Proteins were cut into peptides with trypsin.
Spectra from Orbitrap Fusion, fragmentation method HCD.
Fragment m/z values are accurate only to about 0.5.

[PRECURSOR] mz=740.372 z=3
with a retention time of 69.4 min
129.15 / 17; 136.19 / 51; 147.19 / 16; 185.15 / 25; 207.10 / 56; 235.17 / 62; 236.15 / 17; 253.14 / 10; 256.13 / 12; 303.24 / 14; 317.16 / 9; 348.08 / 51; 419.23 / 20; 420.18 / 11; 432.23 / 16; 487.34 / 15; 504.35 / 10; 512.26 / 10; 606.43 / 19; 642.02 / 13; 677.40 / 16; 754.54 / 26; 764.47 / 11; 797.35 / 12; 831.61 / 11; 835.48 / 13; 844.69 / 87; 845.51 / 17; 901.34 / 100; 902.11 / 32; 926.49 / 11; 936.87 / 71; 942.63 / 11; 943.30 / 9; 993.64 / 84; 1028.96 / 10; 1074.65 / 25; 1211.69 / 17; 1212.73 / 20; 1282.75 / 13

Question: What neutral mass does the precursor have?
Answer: With 1.00728 as the proton mass, (m/z − 1.00728) × 3 = 2218.094 Da.

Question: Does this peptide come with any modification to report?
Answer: Nope.

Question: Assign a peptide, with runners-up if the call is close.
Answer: YALALYELAHDQGQVDDVAK
Estimated probability: 99%

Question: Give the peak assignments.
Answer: y1 (147.19); y3 (317.16); y4 (432.23); y8 (831.61); y10 (1074.65); y11 (1211.69); y11^2+ (606.43); y12 (1282.75); y12^2+ (642.02); y15^2+ (844.69); y16^2+ (901.34); y17^2+ (936.87); y19^2+ (1028.96); b2 (235.17); b3 (348.08); b4 (419.23); y1-H2O (129.15); y15-H2O^2+ (835.48); b6-H2O (677.40); b17-H2O^2+ (943.30); a2 (207.10); a5 (504.35); Y immonium (136.19)